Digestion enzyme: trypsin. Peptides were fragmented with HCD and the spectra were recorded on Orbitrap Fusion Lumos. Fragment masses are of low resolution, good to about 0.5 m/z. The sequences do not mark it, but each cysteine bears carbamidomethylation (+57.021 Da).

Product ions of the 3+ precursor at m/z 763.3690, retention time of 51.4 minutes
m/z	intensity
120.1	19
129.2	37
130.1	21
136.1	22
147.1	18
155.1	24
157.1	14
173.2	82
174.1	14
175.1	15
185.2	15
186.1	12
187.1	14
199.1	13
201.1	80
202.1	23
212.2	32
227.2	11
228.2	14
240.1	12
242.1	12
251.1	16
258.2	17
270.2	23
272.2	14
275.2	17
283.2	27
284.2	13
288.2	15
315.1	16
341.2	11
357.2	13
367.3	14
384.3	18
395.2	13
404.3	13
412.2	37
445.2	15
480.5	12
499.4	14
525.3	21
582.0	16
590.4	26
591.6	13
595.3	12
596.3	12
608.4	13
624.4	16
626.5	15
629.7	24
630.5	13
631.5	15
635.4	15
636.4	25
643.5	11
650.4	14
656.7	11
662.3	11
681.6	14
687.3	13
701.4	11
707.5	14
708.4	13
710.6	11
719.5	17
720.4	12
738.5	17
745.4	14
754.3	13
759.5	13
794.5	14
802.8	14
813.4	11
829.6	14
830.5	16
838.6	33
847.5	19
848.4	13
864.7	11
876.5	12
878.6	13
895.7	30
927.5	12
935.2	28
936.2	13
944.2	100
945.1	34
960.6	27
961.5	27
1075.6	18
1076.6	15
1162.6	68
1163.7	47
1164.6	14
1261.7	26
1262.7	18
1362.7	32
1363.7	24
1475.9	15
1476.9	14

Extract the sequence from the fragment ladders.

The precursor at m/z 763.3690, charge 3+, has a neutral mass of 2287.085 Da.

The y series goes from the C-terminus, and its starting value is water plus a proton (19.018):
y1 147.1: +128.1 = K/Q
y2 275.2: +128.1 = K/Q
y3 404.3: +129.1 = E
y4 590.4: +186.1 = W
y5 719.5: +129.1 = E
y6 847.5: +128.0 = K/Q
y7 960.6: +113.1 = L/I
y8 1075.6: +115.0 = D
y9 1162.6: +87.0 = S
y10 1261.7: +99.1 = V
y11 1362.7: +101.0 = T
y12 1475.9: +113.2 = L/I
MH+ - last y ion: 812.2 = an open gap

b series, read from the N-terminus, beginning at a proton (1.007):
b2 201.1: +200.1 = a mass that would fit A + E, or L/I + S, or T + V
b3 288.2: +87.1 = S
b5 499.4: +211.2 = a mass that would fit N + P
b ion 813.4: +314.0 = a mass that would fit K/Q + W

What the steps support is (200.1 Da)S(211.2 Da)(314.0 Da)LTVSDL(K/Q)EWE(K/Q)(K/Q); they leave the rest open. Mass does not tell L from I, so L stands for either.

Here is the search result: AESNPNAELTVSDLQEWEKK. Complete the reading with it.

AE weighs 200.080, for the gap of 200.1.
NP weighs 211.096, for the gap of 211.2.
NAE weighs 314.123, for the gap of 314.0.
Total: 2287.097 Da calculated, 2287.085 Da from the precursor.

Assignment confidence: secure, 99%
Identified fragments: y16^2+ (944.2); a2 (173.2); b2 (201.1); y9 (1162.6); y9 isotope (1163.7); y1-18 (129.2); y14^2+ (838.6); y11 (1362.7); y15^2+ (895.7); y7 (960.6); y4 (590.4); y10 (1261.7); y11 isotope (1363.7); b3-18 (270.2); y6 (847.5); y8 (1075.6); y10 isotope (1262.7); y1 (147.1); y5 (719.5); y12^2+ (738.5); y2 (275.2); y6-17 (830.5); y9^2+ (582.0); y10^2+ (631.5); y12 (1475.9); b3 (288.2); y8 isotope (1076.6); y12 isotope (1476.9); b5 (499.4); y6 isotope (848.4); y4 isotope (591.6); y3 (404.3); b6-18 (595.3); b8 (813.4); y5-18 (701.4)